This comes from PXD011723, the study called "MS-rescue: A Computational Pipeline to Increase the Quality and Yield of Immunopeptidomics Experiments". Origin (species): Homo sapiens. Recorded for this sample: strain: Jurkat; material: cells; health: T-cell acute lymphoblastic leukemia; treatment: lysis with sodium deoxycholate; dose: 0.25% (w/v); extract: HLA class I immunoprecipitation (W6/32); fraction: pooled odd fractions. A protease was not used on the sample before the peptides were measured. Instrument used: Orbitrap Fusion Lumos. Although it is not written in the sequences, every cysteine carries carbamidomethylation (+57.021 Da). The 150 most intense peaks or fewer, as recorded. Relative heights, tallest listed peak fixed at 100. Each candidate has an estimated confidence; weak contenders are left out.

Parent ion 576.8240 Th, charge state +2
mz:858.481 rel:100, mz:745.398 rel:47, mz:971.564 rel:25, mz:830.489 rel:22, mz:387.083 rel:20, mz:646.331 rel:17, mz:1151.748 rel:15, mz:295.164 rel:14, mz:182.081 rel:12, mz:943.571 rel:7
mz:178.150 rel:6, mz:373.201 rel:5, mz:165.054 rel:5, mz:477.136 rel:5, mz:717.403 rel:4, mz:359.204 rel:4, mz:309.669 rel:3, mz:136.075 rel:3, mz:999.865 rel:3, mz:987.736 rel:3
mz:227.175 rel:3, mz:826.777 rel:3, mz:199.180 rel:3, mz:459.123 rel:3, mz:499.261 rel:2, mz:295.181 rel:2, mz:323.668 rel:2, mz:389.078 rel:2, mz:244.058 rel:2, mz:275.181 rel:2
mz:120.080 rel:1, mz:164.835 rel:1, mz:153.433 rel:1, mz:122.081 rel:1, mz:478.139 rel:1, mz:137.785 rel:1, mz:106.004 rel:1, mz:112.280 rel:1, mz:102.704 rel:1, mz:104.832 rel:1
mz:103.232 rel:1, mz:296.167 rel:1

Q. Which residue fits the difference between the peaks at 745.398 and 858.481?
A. A residue mass of 113.084, that of leucine or isoleucine (L/I), matches the observed gap of 113.083.

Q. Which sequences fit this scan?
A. {"IRDNFVIIY": "strong"}

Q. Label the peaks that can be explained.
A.
immonium F: 120.080
immonium Y: 136.075
y1: 182.081
int. II-CO: 199.180
int. II: 227.175
y2: 295.164
y2 13C: 296.167
b5^2+: 323.668
b6^2+: 373.201
b4: 499.261
b5: 646.331
a6: 717.403
b6: 745.398
a7: 830.489
b7: 858.481
a8: 943.571
b8: 971.564